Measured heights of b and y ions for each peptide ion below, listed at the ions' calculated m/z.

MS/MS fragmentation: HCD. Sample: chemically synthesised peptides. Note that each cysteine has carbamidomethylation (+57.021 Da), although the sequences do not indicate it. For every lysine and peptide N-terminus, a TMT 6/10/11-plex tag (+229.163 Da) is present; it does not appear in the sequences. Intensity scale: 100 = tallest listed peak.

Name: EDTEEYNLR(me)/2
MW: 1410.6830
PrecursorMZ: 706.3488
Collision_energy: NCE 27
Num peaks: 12
189.1346 77 y1
302.2187 14 y2
359.2128 37 b1
416.2616 4 y3
474.2397 100 b2
575.2874 8 b3
579.3250 32 y4
704.3300 11 b4
708.3675 10 y5
833.3726 18 b5
837.4101 3 y6
938.4578 10 y7

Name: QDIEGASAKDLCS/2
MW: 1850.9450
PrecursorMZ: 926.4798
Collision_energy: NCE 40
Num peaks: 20
266.0805 7 y2
358.2288 27 b1
473.2557 100 b2
586.3398 92 b3
679.8876 14 b9^2
715.3824 42 b4
737.4011 81 b10^2
772.4039 32 b5
793.9431 9 b11^2
843.4410 30 b6
851.4494 21 y5
873.9585 3 b12^2
922.4865 16 y6
930.4730 23 b7
1001.5101 18 b8
1009.5186 17 y7
1080.5557 5 y8
1137.5771 19 y9
1266.6198 7 y10
1379.7039 3 y11

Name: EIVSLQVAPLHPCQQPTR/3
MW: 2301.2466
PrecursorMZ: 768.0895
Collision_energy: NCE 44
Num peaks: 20
175.1190 19 y1
359.2128 55 b1
373.2194 12 y3
443.7136 3 y7^2
472.2969 66 b2
501.2780 4 y4
571.3653 62 b3
629.3365 8 y5
658.3973 100 b4
771.4814 34 b5
789.3672 8 y6
886.4200 58 y7
899.5400 45 b6
998.6083 7 b7
1023.4789 8 y8
1069.6455 6 b8
1136.5630 3 y9
1233.6157 12 y10
1304.6528 3 y11
1403.7212 2 y12

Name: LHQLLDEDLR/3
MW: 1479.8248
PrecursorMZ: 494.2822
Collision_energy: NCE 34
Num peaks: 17
175.1190 10 y1
240.6602 11 b2^2
288.2030 65 y2
304.6895 100 b3^2
343.2543 15 b1
361.2315 17 b4^2
403.2299 3 y3
417.7736 1 b5^2
475.2870 3 b6^2
480.3132 28 b2
532.2725 6 y4
597.3218 1 b8^2
608.3718 7 b3
647.2995 12 y5
721.4558 2 b4
760.3835 14 y6
873.4677 6 y7

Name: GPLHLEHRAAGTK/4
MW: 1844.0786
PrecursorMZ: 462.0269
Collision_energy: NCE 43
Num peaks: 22
287.1917 56 b1
317.6974 13 b4^2
374.2394 1 b5^2
376.2757 14 y1
384.2444 17 b2
390.5629 1 b8^3
416.7637 5 y6^2
438.7607 2 b6^2
450.2597 3 y10^3
477.3234 3 y2
485.2932 36 y7^2
497.3285 100 b3
507.2901 2 b7^2
534.3448 13 y3
549.8145 23 y8^2
605.3820 9 y4
606.3565 32 y9^2
634.3874 7 b4
674.8860 5 y10^2
676.4191 14 y5
731.4280 1 y11^2
876.5141 1 b6

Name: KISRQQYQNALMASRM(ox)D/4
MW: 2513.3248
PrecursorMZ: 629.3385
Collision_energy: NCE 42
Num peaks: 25
134.0448 7 y1
281.0802 3 y2
294.2177 10 b1^2
315.2199 4 b4^3
350.7597 5 b2^2
357.9062 3 b5^3
394.2757 6 b3^2
400.5923 12 b6^3
454.9468 9 b7^3
472.3263 14 b4^2
497.6330 51 b8^3
524.2133 6 y4
535.6473 100 b9^3
559.3263 32 b10^3
587.4281 6 b1
595.2504 12 y5
597.0210 8 b11^3
600.3849 20 b6^2
681.9165 21 b7^2
693.3909 3 b14^3
726.2909 13 y6
745.9458 34 b8^2
802.9673 63 b9^2
838.4858 27 b10^2
895.0279 9 b11^2

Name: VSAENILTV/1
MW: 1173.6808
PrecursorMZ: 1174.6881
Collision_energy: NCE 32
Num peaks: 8
329.2386 44 b1
416.2707 30 b2
487.3078 24 b3
616.3503 49 b4
730.3933 100 b5
843.4774 56 b6
956.5614 20 b7
1057.6091 4 b8

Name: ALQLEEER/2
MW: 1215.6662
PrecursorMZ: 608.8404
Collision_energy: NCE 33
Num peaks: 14
175.1190 63 y1
301.2073 32 b1
304.1616 100 y2
414.2914 25 b2
433.2041 26 y3
542.3500 48 b3
562.2467 6 y4
655.4340 31 b4
675.3308 11 y5
784.4766 56 b5
803.3893 12 y6
913.5192 56 b6
916.4734 21 y7
1042.5618 25 b7